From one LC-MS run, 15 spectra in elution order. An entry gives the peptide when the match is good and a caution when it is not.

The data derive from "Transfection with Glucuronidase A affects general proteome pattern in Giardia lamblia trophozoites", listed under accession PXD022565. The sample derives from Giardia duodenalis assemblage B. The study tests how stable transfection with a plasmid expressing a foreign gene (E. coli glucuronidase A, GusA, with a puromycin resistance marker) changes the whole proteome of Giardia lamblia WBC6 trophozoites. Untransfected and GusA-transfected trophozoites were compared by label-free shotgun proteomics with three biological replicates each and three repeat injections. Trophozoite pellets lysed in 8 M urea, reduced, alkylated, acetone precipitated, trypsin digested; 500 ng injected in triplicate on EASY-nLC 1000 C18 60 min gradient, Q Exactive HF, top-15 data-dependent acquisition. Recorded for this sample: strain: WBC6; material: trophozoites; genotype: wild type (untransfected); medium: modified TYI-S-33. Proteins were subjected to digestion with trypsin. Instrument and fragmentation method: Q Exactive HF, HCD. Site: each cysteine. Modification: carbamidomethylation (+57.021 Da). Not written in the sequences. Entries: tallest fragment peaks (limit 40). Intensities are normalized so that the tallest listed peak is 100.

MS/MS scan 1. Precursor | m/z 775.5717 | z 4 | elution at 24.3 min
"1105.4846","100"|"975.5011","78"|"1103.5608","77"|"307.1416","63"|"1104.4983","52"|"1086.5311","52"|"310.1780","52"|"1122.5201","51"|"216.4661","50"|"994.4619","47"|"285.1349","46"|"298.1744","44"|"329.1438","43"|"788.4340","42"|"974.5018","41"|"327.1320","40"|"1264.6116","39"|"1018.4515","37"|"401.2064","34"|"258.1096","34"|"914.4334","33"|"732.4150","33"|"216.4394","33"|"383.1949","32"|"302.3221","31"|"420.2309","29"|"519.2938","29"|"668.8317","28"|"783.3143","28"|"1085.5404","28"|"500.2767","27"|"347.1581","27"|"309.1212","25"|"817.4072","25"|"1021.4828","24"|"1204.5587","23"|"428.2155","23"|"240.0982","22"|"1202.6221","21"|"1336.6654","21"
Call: QQDAHGYCCDACGGDRVPHTECTLYK selected as M+1
Confidence in the match: 55%
Fragment annotation: 310.1780 y2 | 914.4334 y7 | 240.0982 b2-NH3 | 783.3143 b7-NH3

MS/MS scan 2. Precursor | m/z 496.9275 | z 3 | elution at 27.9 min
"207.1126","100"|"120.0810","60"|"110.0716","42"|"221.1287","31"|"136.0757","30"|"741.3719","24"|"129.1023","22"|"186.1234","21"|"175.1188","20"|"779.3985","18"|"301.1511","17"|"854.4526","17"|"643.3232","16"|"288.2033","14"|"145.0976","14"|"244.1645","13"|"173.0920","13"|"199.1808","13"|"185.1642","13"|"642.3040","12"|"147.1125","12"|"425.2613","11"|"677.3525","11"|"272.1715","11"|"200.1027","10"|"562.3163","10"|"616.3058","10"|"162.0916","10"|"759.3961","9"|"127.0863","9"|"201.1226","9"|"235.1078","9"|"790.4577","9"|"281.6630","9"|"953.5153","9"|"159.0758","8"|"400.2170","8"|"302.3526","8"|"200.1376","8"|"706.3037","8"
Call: SFTAQVIVM[+15.9949]NHPK selected as M+1
Confidence in the match: 99%
Fragment annotation: 147.1125 y1 | 244.1645 y2 | 642.3040 y5 | 741.3719 y6 | 854.4526 y7 | 953.5153 y8 | 235.1078 b2 | 129.1023 y1-H2O | 790.4577 y7-CH4SO | 616.3058 b6-H2O | 207.1126 a2 | 145.0976 internal TA-CO | 173.0920 internal TA | 200.1027 internal AQ | 301.1511 internal TAQ | 400.2170 internal TAQV | 110.0716 imm. H | 120.0810 imm. F

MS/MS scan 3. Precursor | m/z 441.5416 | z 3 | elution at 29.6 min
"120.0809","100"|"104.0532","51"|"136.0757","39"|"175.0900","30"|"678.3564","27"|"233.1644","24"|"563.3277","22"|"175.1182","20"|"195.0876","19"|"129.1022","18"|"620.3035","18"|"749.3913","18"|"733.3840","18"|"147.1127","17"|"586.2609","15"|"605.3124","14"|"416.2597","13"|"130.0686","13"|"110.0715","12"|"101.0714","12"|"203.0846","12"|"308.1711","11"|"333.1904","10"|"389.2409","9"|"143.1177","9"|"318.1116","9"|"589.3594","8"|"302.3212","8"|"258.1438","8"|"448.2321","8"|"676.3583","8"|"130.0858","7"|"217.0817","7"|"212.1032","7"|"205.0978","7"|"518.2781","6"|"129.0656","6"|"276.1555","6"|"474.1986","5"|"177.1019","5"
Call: GHLYDMSELEK selected as M+1
Confidence in the match: 99%
Fragment annotation: 147.1127 y1 | 276.1555 y2 | 389.2409 y3 | 518.2781 y4 | 605.3124 y5 | 195.0876 b2 | 308.1711 b3 | 586.2609 b5 | 129.1022 y1-H2O | 130.0858 y1-NH3 | 258.1438 y2-H2O | 130.0686 y2-NH3 2+ | 104.0532 imm. M | 110.0715 imm. H | 136.0757 imm. Y

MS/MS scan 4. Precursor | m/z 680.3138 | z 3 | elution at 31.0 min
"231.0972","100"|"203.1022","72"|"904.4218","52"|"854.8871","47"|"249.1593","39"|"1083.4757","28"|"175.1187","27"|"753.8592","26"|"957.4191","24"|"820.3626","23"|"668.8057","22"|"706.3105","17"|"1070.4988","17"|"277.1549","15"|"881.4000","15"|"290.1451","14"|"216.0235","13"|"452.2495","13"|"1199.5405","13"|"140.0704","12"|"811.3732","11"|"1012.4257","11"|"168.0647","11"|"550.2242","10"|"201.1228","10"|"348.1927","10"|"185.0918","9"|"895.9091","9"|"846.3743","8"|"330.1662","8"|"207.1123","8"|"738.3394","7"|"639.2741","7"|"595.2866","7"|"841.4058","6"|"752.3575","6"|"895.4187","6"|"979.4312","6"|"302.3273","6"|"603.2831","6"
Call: TEVSDGLHELHNGVMEDR selected as M+1
Confidence in the match: 99%
Fragment annotation: 175.1187 y1 | 290.1451 y2 | 550.2242 y4 | 706.3105 y6 | 820.3626 y7 | 957.4191 y8 | 1070.4988 y9 | 1199.5405 y10 | 668.8057 y11 2+ | 753.8592 y13 2+ | 811.3732 y14 2+ | 854.8871 y15 2+ | 904.4218 y16 2+ | 603.2831 y16 3+ | 231.0972 b2 | 330.1662 b3 | 846.3743 y15-NH3 2+ | 895.4187 y16-H2O 2+ | 895.9091 y16-NH3 2+ | 203.1022 a2

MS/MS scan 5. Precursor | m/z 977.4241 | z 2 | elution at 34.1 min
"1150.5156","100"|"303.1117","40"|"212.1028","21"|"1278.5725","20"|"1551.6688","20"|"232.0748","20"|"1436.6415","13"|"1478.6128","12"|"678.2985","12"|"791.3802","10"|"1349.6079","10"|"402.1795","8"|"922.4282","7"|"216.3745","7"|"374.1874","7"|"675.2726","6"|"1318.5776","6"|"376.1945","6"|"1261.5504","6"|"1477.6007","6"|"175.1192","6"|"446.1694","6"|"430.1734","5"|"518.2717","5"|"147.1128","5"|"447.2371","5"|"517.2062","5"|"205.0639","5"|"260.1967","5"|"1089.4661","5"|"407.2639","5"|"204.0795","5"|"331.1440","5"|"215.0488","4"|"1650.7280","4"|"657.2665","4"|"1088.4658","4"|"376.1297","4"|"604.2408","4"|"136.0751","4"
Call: ACAVDSAQPMMLCAASNR selected as M+1
Confidence in the match: 99%
Fragment annotation: 175.1192 y1 | 376.1945 y3 | 518.2717 y5 | 678.2985 y6 | 791.3802 y7 | 922.4282 y8 | 1150.5156 y10 | 1278.5725 y11 | 1349.6079 y12 | 1436.6415 y13 | 1551.6688 y14 | 1650.7280 y15 | 232.0748 b2 | 303.1117 b3 | 402.1795 b4 | 517.2062 b5 | 604.2408 b6 | 675.2726 b7 | 1261.5504 y11-NH3 | 657.2665 b7-H2O | 204.0795 a2 | 374.1874 a4 | 331.1440 internal CAV | 446.1694 internal CAVD

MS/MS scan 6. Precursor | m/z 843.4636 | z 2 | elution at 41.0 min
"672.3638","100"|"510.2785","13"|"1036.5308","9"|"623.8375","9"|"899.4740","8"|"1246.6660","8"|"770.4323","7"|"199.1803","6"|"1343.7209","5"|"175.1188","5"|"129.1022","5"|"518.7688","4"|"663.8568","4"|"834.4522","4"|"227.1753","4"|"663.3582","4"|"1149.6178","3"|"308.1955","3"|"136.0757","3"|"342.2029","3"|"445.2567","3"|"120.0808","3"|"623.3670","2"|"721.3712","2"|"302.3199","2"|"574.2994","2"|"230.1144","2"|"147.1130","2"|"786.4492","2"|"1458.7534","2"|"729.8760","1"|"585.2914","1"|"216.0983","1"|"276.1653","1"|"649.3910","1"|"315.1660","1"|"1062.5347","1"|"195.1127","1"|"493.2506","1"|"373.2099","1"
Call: LLDPPLHEFLPHTR selected as M+1
Confidence in the match: 99%
Fragment annotation: 175.1188 y1 | 276.1653 y2 | 510.2785 y4 | 623.3670 y5 | 770.4323 y6 | 899.4740 y7 | 1036.5308 y8 | 518.7688 y8 2+ | 1149.6178 y9 | 1246.6660 y10 | 623.8375 y10 2+ | 1343.7209 y11 | 672.3638 y11 2+ | 1458.7534 y12 | 729.8760 y12 2+ | 227.1753 b2 | 342.2029 b3 | 649.3910 b6 | 786.4492 b7 | 493.2506 y4-NH3 | 663.3582 y11-H2O 2+ | 663.8568 y11-NH3 2+ | 721.3712 y12-NH3 2+ | 199.1803 a2 | 834.4522 precursor-NH3 2+ | 195.1127 internal PP | 308.1955 internal PPL | 445.2567 internal PPLH | 574.2994 internal PPLHE | 120.0808 imm. F

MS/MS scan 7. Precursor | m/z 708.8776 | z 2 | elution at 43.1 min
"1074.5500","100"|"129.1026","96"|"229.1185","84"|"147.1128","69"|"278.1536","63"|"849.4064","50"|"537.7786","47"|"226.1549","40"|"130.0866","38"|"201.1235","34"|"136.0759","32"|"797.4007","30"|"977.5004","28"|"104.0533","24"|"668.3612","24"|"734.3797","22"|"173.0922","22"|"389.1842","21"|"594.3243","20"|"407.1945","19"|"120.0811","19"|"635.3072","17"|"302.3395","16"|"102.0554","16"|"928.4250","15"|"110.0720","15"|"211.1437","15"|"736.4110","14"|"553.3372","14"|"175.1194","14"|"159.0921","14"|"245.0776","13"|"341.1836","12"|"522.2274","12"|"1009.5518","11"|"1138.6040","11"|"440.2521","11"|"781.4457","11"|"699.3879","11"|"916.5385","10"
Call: LDLPKDVLDEMK selected as M+1
Confidence in the match: 99%
Fragment annotation: 147.1128 y1 | 278.1536 y2 | 407.1945 y3 | 522.2274 y4 | 635.3072 y5 | 734.3797 y6 | 849.4064 y7 | 977.5004 y8 | 1074.5500 y9 | 537.7786 y9 2+ | 594.3243 y10 2+ | 229.1185 b2 | 781.4457 b7 | 1009.5518 b9 | 1138.6040 b10 | 129.1026 y1-H2O | 130.0866 y1-NH3 | 389.1842 y3-H2O | 201.1235 a2 | 211.1437 internal LP | 226.1549 internal PK | 245.0776 internal DE | 341.1836 internal PKD | 440.2521 internal PKDV | 553.3372 internal PKDVL | 668.3612 internal PKDVLD | 102.0554 imm. E | 104.0533 imm. M

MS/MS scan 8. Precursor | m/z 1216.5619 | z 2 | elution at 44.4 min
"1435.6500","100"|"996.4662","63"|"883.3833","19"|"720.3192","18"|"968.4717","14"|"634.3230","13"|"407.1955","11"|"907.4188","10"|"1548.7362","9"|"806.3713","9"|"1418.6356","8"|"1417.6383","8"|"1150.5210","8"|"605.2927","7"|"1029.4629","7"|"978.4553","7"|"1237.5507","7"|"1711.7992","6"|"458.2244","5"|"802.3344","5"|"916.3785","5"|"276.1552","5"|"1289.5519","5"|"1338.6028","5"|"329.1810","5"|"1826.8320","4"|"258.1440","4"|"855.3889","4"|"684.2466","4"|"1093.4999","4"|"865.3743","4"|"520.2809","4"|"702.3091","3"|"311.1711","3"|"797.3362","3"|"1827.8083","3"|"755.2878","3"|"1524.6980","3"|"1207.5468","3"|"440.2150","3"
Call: KAEEFDYIPTSGWTGDNIMEK selected as M+1
Confidence in the match: 99%
Fragment annotation: 276.1552 y2 | 407.1955 y3 | 520.2809 y4 | 634.3230 y5 | 806.3713 y7 | 907.4188 y8 | 1150.5210 y10 | 1237.5507 y11 | 1435.6500 y13 | 1548.7362 y14 | 1711.7992 y15 | 1826.8320 y16 | 329.1810 b3 | 458.2244 b4 | 605.2927 b5 | 720.3192 b6 | 883.3833 b7 | 996.4662 b8 | 1524.6980 b13 | 258.1440 y2-H2O | 1417.6383 y13-H2O | 1418.6356 y13-NH3 | 311.1711 b3-H2O | 440.2150 b4-H2O | 702.3091 b6-H2O | 865.3743 b7-H2O | 978.4553 b8-H2O | 855.3889 a7 | 968.4717 a8 | 1207.5468 precursor-NH3 2+

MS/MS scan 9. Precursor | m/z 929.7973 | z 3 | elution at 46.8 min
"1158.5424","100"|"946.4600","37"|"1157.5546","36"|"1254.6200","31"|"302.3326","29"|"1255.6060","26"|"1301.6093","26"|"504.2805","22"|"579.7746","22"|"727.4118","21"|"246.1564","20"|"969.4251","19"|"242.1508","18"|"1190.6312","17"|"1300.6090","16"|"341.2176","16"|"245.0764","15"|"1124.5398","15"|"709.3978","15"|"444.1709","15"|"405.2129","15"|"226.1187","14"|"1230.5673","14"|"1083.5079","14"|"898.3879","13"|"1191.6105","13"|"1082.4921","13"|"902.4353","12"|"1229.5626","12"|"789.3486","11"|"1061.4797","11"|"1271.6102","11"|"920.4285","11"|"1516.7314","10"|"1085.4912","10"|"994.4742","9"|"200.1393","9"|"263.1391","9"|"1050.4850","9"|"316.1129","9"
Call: VHYITLPQSQGGYALPN[+0.9840]GPQMMNLR selected as M+1
Confidence in the match: 60%
Fragment annotation: 946.4600 y8 | 1061.4797 y9 | 1158.5424 y10 | 579.7746 y10 2+ | 1271.6102 y11 | 727.4118 b6 | 1254.6200 y11-NH3 | 709.3978 b6-H2O | 405.2129 internal GYAL

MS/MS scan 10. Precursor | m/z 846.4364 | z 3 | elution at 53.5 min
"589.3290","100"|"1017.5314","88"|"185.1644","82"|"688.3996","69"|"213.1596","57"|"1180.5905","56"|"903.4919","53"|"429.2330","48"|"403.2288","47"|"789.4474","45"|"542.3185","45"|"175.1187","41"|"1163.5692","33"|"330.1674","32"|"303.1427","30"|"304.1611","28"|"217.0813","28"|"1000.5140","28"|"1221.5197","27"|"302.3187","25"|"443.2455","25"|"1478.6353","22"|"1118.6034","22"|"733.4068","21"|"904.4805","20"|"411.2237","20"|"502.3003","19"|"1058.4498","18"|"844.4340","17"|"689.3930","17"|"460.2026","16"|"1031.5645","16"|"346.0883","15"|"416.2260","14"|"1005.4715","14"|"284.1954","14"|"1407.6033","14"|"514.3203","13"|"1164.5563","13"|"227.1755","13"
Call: IVSEIITAADDDLYNNTVSVVER selected as M+1
Confidence in the match: 99%
Fragment annotation: 175.1187 y1 | 304.1611 y2 | 403.2288 y3 | 502.3003 y4 | 589.3290 y5 | 688.3996 y6 | 789.4474 y7 | 903.4919 y8 | 1017.5314 y9 | 1180.5905 y10 | 213.1596 b2 | 429.2330 b4 | 542.3185 b5 | 443.2455 y8-H2O 2+ | 1000.5140 y9-NH3 | 1163.5692 y10-NH3 | 411.2237 b4-H2O | 185.1644 a2 | 514.3203 a5 | 217.0813 internal SE | 227.1755 internal II | 330.1674 internal SEI | 346.0883 internal DDD

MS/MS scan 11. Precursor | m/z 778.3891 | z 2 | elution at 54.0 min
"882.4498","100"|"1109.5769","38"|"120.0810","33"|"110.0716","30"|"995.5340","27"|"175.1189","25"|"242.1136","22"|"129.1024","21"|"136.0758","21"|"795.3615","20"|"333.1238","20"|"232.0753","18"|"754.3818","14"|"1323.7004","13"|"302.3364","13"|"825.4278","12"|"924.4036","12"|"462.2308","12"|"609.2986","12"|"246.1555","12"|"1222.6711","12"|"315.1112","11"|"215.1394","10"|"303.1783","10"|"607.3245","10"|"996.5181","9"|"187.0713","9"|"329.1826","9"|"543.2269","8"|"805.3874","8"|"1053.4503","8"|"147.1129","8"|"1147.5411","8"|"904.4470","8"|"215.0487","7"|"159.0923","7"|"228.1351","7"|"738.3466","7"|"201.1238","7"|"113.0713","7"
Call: ACTLNIGAFMTSLR selected as M+1
Confidence in the match: 99%
Fragment annotation: 175.1189 y1 | 607.3245 y5 | 825.4278 y7 | 882.4498 y8 | 995.5340 y9 | 1109.5769 y10 | 1222.6711 y11 | 1323.7004 y12 | 232.0753 b2 | 333.1238 b3 | 315.1112 b3-H2O | 543.2269 b5-NH3 | 201.1238 internal SL | 215.1394 internal TL | 228.1351 internal LN | 329.1826 internal TLN | 120.0810 imm. F

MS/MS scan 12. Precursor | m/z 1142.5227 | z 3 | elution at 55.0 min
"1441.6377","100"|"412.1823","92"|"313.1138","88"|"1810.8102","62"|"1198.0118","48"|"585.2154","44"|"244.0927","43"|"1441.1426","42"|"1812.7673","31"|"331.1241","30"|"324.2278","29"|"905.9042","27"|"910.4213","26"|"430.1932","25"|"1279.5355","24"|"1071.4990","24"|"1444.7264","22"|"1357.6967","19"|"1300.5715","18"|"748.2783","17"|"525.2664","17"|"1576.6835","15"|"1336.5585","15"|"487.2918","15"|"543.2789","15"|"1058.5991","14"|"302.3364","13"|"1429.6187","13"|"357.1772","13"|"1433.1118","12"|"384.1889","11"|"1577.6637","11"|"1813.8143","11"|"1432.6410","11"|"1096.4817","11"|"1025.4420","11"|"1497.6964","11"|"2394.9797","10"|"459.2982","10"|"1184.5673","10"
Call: DQSVLPLLYPEQDDPHFEGFADVCQAYNR selected as M+2
Confidence in the match: 90%
Fragment annotation: 910.4213 y7 | 1025.4420 y8 | 1096.4817 y9 | 1300.5715 y11 | 1429.6187 y12 | 1576.6835 y13 | 1810.8102 y15 | 905.9042 y15 2+ | 2394.9797 y20 | 1198.0118 y20 2+ | 1279.5355 y21 2+ | 1441.1426 y24 2+ | 1497.6964 y25 2+ | 244.0927 b2 | 331.1241 b3 | 430.1932 b4 | 543.2789 b5 | 1432.6410 y24-NH3 2+ | 313.1138 b3-H2O | 412.1823 b4-H2O | 525.2664 b5-H2O | 324.2278 internal LPL | 487.2918 internal PLLY | 585.2154 internal PEQDD | 1441.6377 y24 2+ 13C

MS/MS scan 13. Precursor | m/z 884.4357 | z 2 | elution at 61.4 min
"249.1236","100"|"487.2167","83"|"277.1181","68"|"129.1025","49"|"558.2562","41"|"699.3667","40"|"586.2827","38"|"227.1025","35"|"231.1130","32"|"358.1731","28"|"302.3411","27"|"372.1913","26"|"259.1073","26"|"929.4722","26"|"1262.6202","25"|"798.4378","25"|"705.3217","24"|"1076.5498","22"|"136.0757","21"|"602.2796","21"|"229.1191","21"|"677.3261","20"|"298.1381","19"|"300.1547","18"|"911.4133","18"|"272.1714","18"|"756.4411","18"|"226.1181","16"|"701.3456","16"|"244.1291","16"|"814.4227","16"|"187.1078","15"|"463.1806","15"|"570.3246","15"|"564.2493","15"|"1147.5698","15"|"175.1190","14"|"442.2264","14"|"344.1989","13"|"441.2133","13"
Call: EFLDAFMVLVNDKEP selected as M+1
Confidence in the match: 90%
Fragment annotation: 602.2796 y5 | 701.3456 y6 | 814.4227 y7 | 1262.6202 y11 | 277.1181 b2 | 227.1025 y2-H2O | 259.1073 b2-H2O | 372.1913 b3-H2O | 487.2167 b4-H2O | 558.2562 b5-H2O | 705.3217 b6-H2O | 1147.5698 b10-H2O | 249.1236 a2 | 229.1191 internal LD | 244.1291 internal DK | 300.1547 internal LDA | 344.1989 internal MVL | 358.1731 internal NDK | 442.2264 internal LVND

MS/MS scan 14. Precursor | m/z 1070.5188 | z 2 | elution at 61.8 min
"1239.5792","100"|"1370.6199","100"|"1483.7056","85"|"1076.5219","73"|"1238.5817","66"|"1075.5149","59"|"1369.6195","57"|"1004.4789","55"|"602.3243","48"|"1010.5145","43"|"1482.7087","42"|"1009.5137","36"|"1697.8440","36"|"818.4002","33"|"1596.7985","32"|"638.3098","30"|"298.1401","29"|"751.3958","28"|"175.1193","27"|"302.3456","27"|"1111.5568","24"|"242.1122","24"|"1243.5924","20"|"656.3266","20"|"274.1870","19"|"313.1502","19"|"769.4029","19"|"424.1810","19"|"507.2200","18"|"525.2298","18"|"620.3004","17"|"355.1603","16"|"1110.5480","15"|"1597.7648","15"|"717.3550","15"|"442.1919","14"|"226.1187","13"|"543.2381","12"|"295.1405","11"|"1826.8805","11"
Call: SGPAETLLMYAWTDAQEVR selected as M+2
Confidence in the match: 99%
Fragment annotation: 175.1193 y1 | 274.1870 y2 | 602.3243 y5 | 717.3550 y6 | 818.4002 y7 | 1004.4789 y8 | 1075.5149 y9 | 1238.5817 y10 | 1369.6195 y11 | 1482.7087 y12 | 242.1122 b3 | 313.1502 b4 | 442.1919 b5 | 543.2381 b6 | 656.3266 b7 | 769.4029 b8 | 295.1405 b4-H2O | 424.1810 b5-H2O | 525.2298 b6-H2O | 638.3098 b7-H2O | 751.3958 b8-H2O | 226.1187 internal GPA | 298.1401 internal PAE | 355.1603 internal GPAE | 1076.5219 y9 13C | 1239.5792 y10 13C | 1370.6199 y11 13C | 1483.7056 y12 13C

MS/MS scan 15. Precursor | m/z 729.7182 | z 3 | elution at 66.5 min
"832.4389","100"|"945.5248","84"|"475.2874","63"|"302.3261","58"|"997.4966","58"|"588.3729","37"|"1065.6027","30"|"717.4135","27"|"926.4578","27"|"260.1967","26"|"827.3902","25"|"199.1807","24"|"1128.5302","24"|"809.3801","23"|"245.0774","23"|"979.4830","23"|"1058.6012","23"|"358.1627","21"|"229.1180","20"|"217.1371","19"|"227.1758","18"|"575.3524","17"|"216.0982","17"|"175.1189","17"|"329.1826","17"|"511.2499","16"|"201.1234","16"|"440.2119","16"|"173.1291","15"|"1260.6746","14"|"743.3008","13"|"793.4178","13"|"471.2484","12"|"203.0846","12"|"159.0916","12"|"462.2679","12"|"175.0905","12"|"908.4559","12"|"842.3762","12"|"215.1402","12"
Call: APVDQSQTVAMLLDEISQLK selected as M+1
Confidence in the match: 99%
Fragment annotation: 260.1967 y2 | 475.2874 y4 | 588.3729 y5 | 717.4135 y6 | 832.4389 y7 | 945.5248 y8 | 1058.6012 y9 | 1260.6746 y11 | 511.2499 b5 | 827.3902 b8 | 926.4578 b9 | 997.4966 b10 | 1128.5302 b11 | 809.3801 b8-H2O | 908.4559 b9-H2O | 979.4830 b10-H2O | 173.1291 internal TV-CO | 175.0905 internal AM-CO | 199.1807 internal LL-CO | 201.1234 internal TV | 203.0846 internal AM | 216.0982 internal QS | 227.1758 internal LL | 229.1180 internal LD | 245.0774 internal DE | 329.1826 internal QTV | 358.1627 internal LDE | 440.2119 internal PVDQ | 471.2484 internal LLDE